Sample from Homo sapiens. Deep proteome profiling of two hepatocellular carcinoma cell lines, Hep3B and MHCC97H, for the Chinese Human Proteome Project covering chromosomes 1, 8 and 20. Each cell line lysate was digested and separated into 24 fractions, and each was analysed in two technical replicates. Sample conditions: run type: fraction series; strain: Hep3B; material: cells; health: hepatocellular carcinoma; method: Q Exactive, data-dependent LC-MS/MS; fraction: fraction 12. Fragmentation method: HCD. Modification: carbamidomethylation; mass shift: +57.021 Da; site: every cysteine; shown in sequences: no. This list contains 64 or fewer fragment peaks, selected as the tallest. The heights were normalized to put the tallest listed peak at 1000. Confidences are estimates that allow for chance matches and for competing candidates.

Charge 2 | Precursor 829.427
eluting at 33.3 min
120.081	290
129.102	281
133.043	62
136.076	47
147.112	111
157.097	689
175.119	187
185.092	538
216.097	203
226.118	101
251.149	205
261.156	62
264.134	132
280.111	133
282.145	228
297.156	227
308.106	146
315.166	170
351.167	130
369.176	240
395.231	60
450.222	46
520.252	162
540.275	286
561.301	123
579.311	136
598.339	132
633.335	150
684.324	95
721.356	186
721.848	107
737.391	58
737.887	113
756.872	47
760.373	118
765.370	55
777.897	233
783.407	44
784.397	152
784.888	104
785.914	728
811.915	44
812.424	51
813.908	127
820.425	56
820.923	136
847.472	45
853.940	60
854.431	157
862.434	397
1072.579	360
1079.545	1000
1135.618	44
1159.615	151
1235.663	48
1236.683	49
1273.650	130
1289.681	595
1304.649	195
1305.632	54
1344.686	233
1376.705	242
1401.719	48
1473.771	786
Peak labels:
175.119 → y1
450.222 → y4
684.324 → y6
783.407 → y7
854.431 → y8
1079.545 → y10
540.275 → y10++
1289.681 → y12
1376.705 → y13
1473.771 → y14
737.391 → y14++
785.914 → y15++
185.092 → b2
282.145 → b3
369.176 → b4
579.311 → b6
264.134 → b3-H2O
351.167 → b4-H2O
561.301 → b6-H2O
157.097 → a2
820.425 → p-H2O++
820.923 → p-NH3++
226.118 → internal-PQ
297.156 → internal-PQA
395.231 → internal-PSPL
120.081 → Imm-F
Best hit: SPPSPLPQAVFSTSSR
Chance of being right: 90%
Alternative assignments: none close
Mods: none | Formula: C73H116N20O24 | Bonds covered: 10 of 15 | Protein: Transcriptional enhancer factor TEF-5 (TEAD3, Q99594) | Species: Homo sapiens | Measured neutral mass: 1656.839 Da